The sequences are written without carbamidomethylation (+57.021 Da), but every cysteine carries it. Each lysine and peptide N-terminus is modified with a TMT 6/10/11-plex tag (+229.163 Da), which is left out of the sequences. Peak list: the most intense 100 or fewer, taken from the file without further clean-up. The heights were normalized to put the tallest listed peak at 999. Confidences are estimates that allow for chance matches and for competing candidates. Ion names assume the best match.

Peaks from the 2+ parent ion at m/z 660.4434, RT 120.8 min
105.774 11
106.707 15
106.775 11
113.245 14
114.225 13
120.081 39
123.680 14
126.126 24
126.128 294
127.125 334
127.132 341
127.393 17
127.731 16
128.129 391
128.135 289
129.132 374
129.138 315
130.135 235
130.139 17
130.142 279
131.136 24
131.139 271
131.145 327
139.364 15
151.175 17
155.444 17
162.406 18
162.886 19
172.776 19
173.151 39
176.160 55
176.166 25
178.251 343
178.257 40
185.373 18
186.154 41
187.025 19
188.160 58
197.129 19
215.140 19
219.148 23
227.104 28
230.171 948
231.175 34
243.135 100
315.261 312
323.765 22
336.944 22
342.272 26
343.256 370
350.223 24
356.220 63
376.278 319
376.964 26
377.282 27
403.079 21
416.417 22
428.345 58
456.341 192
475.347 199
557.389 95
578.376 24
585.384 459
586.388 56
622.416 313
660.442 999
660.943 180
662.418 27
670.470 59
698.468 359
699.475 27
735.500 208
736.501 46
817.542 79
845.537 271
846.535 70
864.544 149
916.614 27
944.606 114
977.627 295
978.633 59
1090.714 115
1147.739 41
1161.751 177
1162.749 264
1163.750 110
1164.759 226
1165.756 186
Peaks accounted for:
ion	m/z
y1	376.278
y2	475.347
y3	622.416
y4	735.500
y5	864.544
y6	977.627
b1	343.256
b2	456.341
b3	585.384
b4	698.468
b5	845.537
b6	944.606
a1	315.261
a2	428.345
a3	557.389
a4	670.470
a5	817.542
a6	916.614
p²⁺	660.442
internal-LE-CO	215.140
internal-LE	243.135
internal-LEL	356.220
imm. F	120.081
intact tag	230.171
reporter ion	126.126
reporter ion	126.128
reporter ion	127.125
reporter ion	127.132
reporter ion	128.129
reporter ion	128.135
reporter ion	129.132
reporter ion	129.138
reporter ion	130.135
reporter ion	130.139
reporter ion	130.142
reporter ion	131.136
reporter ion	131.139
reporter ion	131.145
intact tag M+1	231.175
y1 M+1	377.282
b3 M+1	586.388
p²⁺ M+1	660.943
b4 M+1	699.475
y4 M+1	736.501
b5 M+1	846.535
y6 M+1	978.633
First choice: ILELFVK 0.99
Modifications: only the fixed ones | Calculated monoisotopic mass: 1318.8630 Da | Precursor error: +7.0 ppm | Matched intensity: 82% | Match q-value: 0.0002 | Source protein: Ferric uptake regulator, Fur family (Dhaf_0045, B8FY09) | Protein positions: 56-62 | Species: Desulfitobacterium hafniense | Neutral mass: 1318.872 Da

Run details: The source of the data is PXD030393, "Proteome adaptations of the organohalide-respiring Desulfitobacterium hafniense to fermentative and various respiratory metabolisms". Origin (species): Desulfitobacterium hafniense DCB-2. Sample details: strain: DCB-2; material: cells; extract: OFF-Gel peptide fraction; fraction: 07. Protease: trypsin. Instrument: Orbitrap Fusion Lumos; fragmentation: HCD.